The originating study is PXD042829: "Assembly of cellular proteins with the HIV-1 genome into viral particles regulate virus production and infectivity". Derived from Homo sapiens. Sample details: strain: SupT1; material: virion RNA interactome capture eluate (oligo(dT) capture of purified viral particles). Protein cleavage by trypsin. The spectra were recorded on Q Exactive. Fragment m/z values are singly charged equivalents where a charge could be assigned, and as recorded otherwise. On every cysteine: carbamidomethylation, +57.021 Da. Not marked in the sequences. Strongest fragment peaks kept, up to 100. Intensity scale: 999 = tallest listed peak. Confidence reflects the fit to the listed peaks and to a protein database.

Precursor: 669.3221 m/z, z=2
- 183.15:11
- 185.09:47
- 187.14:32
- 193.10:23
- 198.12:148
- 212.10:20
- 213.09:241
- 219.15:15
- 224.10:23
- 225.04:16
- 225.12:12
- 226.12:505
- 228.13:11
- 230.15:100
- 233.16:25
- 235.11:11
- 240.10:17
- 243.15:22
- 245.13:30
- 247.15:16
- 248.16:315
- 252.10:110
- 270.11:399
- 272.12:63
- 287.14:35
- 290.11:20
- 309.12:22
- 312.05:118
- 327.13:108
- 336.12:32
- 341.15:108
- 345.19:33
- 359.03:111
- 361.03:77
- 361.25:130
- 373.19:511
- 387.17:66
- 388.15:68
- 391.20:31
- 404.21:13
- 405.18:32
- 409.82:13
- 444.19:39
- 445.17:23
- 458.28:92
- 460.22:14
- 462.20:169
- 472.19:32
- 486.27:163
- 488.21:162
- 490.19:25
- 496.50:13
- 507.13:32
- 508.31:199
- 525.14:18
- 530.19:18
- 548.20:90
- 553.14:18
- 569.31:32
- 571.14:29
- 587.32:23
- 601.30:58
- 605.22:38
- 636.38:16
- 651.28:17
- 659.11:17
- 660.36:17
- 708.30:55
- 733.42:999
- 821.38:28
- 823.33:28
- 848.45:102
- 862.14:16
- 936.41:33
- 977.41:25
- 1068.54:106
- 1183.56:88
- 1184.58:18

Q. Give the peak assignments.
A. 185.09 [int(PD-CO)], 198.12 [int(PQ-CO)], 213.09 [int(PD)], 226.12 [int(PQ)], 230.15 [y2-H2O], 248.16 [y2], 252.10 [b3-H2O], 270.11 [b3], 309.12 [b4-H2O], 327.13 [b4], 336.12 [int(DGY)], 341.15 [int(DPQ)], 361.25 [y3], 373.19 [int(PQF)], 462.20 [a5], 472.19 [b5-H2O], 486.27 [int(PQFI)], 488.21 [int(DPQF)], 490.19 [b5], 508.31 [y4], 548.20 [int(PDGYD)], 587.32 [int(PQFIT)], 605.22 [b6], 733.42 [y6], 848.45 [y7], 977.41 [b9], 1068.54 [y9], 1183.56 [y10]

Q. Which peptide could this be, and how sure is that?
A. GPDGYDPQFITK
Probability correct: 0.99
Alternative assignments: none close